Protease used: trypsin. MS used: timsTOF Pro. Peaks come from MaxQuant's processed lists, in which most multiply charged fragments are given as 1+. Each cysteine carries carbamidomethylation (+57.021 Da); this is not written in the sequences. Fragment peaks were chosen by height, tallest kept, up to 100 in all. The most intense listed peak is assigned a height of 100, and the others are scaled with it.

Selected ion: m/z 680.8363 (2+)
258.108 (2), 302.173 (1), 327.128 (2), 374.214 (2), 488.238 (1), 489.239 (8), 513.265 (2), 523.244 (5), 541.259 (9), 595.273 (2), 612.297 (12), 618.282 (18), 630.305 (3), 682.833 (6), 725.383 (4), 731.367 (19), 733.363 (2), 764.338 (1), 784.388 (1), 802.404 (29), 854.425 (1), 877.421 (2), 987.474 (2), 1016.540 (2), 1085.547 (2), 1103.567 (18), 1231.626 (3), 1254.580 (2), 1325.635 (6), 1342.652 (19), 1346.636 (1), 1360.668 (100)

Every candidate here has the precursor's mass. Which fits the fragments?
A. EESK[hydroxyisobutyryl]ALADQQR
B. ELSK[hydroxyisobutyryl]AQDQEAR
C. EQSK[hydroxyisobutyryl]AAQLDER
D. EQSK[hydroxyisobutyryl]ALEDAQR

Choice D (EQSK[hydroxyisobutyryl]ALEDAQR). Totals of matched b and y ions: 1 for A, 2 for B, 7 for C and 10 for D.

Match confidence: strong, 90%
Ions assigned: 1360.668 (precursor), 802.404 (y7), 731.367 (y6), 1103.567 (y9), 618.282 (y5), 612.297 (b5-H2O), 541.259 (b4-H2O), 489.239 (y4), 725.383 (b6-H2O), 630.305 (b5), 1231.626 (y10), 1016.540 (y8), 1085.547 (y9-H2O), 374.214 (y3), 258.108 (b2), 327.128 (b3-H2O), 784.388 (y7-H2O), 302.173 (int. SK[hydroxyisobutyryl]), 854.425 (b7-H2O)